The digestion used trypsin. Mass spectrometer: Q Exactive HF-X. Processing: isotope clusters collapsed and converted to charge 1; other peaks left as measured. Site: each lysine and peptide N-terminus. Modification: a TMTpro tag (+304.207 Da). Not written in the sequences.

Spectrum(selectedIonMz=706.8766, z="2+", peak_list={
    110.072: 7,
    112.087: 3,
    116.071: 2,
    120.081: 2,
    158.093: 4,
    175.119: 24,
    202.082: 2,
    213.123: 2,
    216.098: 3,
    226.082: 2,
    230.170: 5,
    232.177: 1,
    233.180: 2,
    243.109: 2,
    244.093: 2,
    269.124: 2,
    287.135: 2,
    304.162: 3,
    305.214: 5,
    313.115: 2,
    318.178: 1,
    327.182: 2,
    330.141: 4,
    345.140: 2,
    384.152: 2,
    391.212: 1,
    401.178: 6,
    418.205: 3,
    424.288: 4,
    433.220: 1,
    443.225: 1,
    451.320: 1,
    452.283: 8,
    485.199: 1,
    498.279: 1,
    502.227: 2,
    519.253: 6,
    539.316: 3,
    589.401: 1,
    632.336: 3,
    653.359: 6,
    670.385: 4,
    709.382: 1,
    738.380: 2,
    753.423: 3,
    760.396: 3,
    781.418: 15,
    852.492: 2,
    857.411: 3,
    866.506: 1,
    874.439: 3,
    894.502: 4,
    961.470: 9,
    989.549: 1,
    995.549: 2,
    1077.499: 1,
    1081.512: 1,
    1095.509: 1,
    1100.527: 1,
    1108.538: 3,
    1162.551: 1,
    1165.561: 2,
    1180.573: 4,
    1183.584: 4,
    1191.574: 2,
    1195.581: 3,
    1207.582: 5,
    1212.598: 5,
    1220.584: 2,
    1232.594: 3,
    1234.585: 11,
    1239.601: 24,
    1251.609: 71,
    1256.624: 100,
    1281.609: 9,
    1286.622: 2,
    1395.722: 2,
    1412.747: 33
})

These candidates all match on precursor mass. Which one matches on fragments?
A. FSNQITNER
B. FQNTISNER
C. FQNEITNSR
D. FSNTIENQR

Option A.

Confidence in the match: confident
Marked peaks: 1412.747 (parent); 175.119 (y1); 781.418 (b4); 961.470 (y8); 452.283 (b1); 401.178 (y3-NH3); 653.359 (b3); 519.253 (y4); 305.214 (intact tag); 158.093 (y1-NH3); 894.502 (b5); 424.288 (a1); 330.141 (int. SNQ); 539.316 (b2); 304.162 (y2); 632.336 (y5); 760.396 (y6); 112.087 (Imm-R-NH3); 874.439 (y7); 857.411 (y7-NH3); 753.423 (a4); 418.205 (y3); 287.135 (y2-NH3); 502.227 (y4-NH3); 995.549 (b6); 345.140 (int. TNE); 120.081 (Imm-F); 443.225 (int. SNQI); 866.506 (a5)